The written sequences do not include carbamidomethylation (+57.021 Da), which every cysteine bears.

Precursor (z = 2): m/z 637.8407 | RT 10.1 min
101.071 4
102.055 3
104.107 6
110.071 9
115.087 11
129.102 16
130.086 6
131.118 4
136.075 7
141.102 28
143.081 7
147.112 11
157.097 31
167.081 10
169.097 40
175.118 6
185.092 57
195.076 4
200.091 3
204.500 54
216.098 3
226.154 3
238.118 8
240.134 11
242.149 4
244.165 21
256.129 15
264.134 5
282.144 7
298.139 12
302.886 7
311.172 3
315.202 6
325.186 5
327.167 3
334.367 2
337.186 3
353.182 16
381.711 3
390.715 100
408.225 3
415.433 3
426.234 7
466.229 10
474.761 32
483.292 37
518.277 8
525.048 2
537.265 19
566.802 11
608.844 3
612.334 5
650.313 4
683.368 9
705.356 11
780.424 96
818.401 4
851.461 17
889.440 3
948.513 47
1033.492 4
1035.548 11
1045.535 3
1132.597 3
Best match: AAPSPAPAEPAAPK
Posterior probability: 0.99
Modified residues: none
Elemental formula: C57H91N15O18
Cleavages seen: 12 of 13
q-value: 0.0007
Protein: BAG family molecular chaperone regulator 3 (Bag3, Q9JLV1)
Protein positions: 401-414
Protein's organism: Mus musculus
Peak annotations: 102.055 -> E immonium, 115.087 -> a(2), 129.102 -> y(1)-H2O, 130.086 -> y(1)-NH3, 141.102 -> internal AP-CO, 143.081 -> b(2), 147.112 -> y(1), 157.097 -> internal PS-CO, 167.081 -> internal PS-H2O, 169.097 -> internal AP, 185.092 -> internal PS, 226.154 -> y(2)-H2O, 238.118 -> internal APS-H2O, 240.134 -> b(3), 244.165 -> y(2), 256.129 -> internal APS, 264.134 -> internal PSP-H2O, 282.144 -> internal PSP, 298.139 -> internal PAE, 315.202 -> y(3), 327.167 -> b(4), 337.186 -> internal PAPA, 353.182 -> internal APSP, 381.711 -> y(8)-H2O^2, 390.715 -> y(8)^2, 426.234 -> y(9)^2, 466.229 -> internal PAPAE, 474.761 -> y(10)^2, 483.292 -> y(5), 518.277 -> y(11)^2, 537.265 -> internal PAEPAA, 566.802 -> y(12)^2, 612.334 -> y(6), 683.368 -> y(7), 780.424 -> y(8), 851.461 -> y(9), 889.440 -> b(10), 948.513 -> y(10), 1035.548 -> y(11), 1132.597 -> y(12)

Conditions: organism=Mus musculus. Recorded for this sample: treatment: anti-MCCA antibody pull-down. The enzyme used for digestion was trypsin. Spectra from Q Exactive, fragmentation method HCD.